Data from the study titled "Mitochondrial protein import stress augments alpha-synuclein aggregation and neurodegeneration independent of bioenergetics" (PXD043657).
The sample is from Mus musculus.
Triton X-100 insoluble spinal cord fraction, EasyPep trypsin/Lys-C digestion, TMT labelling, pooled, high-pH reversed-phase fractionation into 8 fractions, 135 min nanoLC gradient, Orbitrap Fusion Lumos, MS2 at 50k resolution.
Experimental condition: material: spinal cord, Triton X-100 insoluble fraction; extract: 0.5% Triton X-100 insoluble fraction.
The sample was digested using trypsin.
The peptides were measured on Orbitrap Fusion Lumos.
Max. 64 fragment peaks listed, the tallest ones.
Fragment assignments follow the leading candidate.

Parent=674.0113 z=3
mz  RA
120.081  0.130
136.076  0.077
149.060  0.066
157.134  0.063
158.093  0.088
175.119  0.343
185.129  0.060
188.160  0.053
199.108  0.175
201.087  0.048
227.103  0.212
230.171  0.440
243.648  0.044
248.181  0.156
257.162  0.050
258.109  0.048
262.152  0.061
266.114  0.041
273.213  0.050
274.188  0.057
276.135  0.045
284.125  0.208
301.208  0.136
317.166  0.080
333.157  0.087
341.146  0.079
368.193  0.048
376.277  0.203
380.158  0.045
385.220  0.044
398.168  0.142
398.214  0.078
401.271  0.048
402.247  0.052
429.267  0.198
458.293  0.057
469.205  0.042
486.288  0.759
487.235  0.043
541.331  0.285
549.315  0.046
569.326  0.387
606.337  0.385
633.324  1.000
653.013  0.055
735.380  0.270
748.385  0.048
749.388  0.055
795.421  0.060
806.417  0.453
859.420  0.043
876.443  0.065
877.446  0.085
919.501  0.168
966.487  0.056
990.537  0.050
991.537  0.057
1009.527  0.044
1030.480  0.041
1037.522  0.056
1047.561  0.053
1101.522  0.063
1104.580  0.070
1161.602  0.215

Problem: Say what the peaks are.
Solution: y(1) = 175.119; y(2) = 274.188; y(3) = 402.247; y(4) = 549.315; y(5) = 606.337; y(6) = 735.380; y(6)++ = 368.193; y(7) = 806.417; y(8) = 919.501; y(9) = 990.537; y(10) = 1047.561; y(11) = 1104.580; y(12) = 1161.602; b(1) = 301.208; b(2) = 429.267; b(3) = 486.288; b(4) = 633.324; b(6) = 859.420; b(9) = 1030.480; b(10) = 1101.522; y(1)-NH3 = 158.093; y(2)-NH3 = 257.162; y(3)-NH3 = 385.220; b(4)-CH4SO = 569.326; b(6)-CH4SO = 795.421; b(9)-CH4SO = 966.487; b(10)-CH4SO = 1037.522; a(1) = 273.213; a(2) = 401.271; a(3) = 458.293; int. AL-CO = 157.134; int. AL = 185.129; int. PE-CO = 199.108; int. AE = 201.087; int. PE = 227.103; int. AEG = 258.109; int. PEG-H2O = 266.114; int. FQ = 276.135; int. PEG = 284.125; int. GFQ = 333.157; int. PEGG = 341.146; int. PEGGG = 398.168; int. PEGGGA = 469.205; immonium F = 120.081; tag ion = 230.171; y(9) isotope = 991.537

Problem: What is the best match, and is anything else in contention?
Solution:
- [TMT6plex]-AQGM[Oxidation]PEGGGALAEGFQVR (99%)

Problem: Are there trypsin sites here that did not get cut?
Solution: The peptide contains none.

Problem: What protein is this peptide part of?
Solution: Mitofusin-2 (Mfn2, Q80U63), residues 317 to 334.